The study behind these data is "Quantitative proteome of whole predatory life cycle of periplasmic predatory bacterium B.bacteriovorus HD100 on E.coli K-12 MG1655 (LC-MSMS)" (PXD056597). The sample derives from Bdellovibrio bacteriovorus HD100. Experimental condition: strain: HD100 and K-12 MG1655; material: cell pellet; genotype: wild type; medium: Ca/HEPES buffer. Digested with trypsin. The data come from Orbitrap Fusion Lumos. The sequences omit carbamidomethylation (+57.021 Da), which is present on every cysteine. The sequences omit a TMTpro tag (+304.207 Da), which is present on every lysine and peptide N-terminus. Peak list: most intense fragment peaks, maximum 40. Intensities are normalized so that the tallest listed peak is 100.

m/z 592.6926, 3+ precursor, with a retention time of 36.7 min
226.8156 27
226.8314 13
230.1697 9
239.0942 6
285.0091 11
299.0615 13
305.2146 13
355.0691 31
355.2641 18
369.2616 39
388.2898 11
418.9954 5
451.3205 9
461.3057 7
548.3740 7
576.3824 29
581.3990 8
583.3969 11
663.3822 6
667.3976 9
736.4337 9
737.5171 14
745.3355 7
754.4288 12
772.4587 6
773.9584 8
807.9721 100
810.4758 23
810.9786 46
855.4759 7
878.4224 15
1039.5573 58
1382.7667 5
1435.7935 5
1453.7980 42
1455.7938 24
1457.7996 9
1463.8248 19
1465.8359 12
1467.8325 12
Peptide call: KPSTSSEK
Confidence: 98%
Modified residues: only the fixed ones
Molecular formula: C59[13C]21H137N13[15N]6O24
Theoretical neutral mass: 1775.0610 Da
Error: -2.9 ppm
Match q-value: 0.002
Stretches of unproven order: P2-S3, S6-E7
Fragment annotation:
* 1039.5573 = y(7)
* 369.2616 = b(1)^2+
* 737.5171 = b(1)
* 305.2146 = tag ion
* 754.4288 = y(4)
* 451.3205 = y(1)
* 667.3976 = y(3)
* 855.4759 = y(5)
* 461.3057 = b(3)^2+
* 663.3822 = b(7)^2+